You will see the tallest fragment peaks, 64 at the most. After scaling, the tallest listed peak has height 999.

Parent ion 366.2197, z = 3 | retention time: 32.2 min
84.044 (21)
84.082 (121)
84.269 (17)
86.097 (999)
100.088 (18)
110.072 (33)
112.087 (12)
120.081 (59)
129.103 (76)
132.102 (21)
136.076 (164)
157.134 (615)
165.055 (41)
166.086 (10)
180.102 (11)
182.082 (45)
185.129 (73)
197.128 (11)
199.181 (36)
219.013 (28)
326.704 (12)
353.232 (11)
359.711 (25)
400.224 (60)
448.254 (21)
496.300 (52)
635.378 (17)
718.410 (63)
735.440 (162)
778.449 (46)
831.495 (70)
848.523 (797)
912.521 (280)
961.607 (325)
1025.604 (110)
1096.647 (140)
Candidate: ALLM[+15.9949]RHRAL (0.99)
Modifications: oxidation on M4
Precursor mass error: +3.4 ppm
Intensity explained: 81%
Bonds covered: 6 of 8
Taxon: Homo sapiens
Neutral mass: 1095.637 Da
Marked peaks: {"86.10": "immonium L/I", "110.07": "immonium H", "112.09": "immonium R-NH3", "132.10": "y1", "157.13": "a2", "185.13": "b2", "326.70": "y5 2+", "400.22": "y6 2+", "448.25": "y7-NH3 2+", "496.30": "y4", "635.38": "y5-NH3", "735.44": "y6-CH4SO", "848.52": "y7-CH4SO", "912.52": "y7", "961.61": "y8-CH4SO", "1025.60": "y8", "1096.65": "precursor"}

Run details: Sample organism: Homo sapiens. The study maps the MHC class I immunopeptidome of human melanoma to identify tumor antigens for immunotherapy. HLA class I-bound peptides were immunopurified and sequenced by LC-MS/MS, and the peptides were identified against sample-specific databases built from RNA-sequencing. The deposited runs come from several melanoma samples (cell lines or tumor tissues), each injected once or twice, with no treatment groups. Recorded for this sample: extract: MHC class I immunoprecipitated peptides. No protease step here; the peptides were measured undigested. For these measurements the instrument was orbitrap.